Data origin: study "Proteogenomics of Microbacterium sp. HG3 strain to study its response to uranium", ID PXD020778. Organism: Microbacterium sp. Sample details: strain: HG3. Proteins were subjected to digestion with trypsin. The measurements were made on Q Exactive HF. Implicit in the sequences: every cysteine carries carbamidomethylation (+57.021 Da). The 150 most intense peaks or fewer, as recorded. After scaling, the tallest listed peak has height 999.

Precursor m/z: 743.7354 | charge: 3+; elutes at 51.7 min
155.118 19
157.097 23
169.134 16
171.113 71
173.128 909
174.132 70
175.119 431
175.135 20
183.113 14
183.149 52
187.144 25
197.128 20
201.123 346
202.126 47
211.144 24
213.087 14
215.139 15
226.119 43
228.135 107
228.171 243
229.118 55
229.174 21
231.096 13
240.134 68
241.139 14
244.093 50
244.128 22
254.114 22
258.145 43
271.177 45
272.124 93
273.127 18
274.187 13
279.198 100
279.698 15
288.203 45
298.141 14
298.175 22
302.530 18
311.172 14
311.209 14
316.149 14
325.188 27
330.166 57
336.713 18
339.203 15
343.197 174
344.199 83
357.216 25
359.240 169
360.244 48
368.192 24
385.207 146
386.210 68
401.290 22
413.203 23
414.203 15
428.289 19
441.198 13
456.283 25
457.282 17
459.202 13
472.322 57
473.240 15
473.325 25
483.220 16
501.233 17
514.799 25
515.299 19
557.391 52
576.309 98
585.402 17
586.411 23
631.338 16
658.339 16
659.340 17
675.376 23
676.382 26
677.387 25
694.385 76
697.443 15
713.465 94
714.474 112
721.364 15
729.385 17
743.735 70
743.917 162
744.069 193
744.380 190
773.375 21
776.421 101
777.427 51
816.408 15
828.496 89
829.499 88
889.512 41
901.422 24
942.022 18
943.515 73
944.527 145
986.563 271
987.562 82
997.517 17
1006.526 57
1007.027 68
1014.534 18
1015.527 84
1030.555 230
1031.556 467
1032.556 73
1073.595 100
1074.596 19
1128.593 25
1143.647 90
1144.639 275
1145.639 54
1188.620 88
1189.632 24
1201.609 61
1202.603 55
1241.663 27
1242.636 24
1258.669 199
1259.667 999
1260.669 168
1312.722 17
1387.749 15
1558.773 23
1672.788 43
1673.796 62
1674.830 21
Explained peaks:
mz,ion
175.119,y1 +R
288.203,y2 +I
401.290,y3 +I
557.391,y4 +R
279.198,y4++
336.713,y5++ +D
514.799,y8++ +INE
729.385,y12++
201.123,b2 +TV
330.166,b3 +E
1015.527,b9
1201.609,b11 +GE
1672.788,b15
271.177,y2-NH3
1006.526,y17-NH3++
183.113,b2-H2O
413.203,b4-H2O
997.517,b9-H2O
173.128,a2
743.735,precursor+++
298.141,internal DIS-H2O
316.149,internal DIS
174.132,a2 M+1
175.135,a2 M+2
202.126,b2 M+1
279.698,y4++ M+1
515.299,y8++ M+1
1007.027,y17-NH3++ M+1
1202.603,b11 M+1
1673.796,b15 M+1
What it could be:
1. TVETLDISRGEINEDRIIR | very strong
Modifications: none
Chemical formula: C93H161N29O34
Calculated monoisotopic mass: 2228.1761 Da
Mass error: +3.7 ppm
Order taken from the database: T1-V2, T4-I7, S8-R9, G10-E11, I12-E14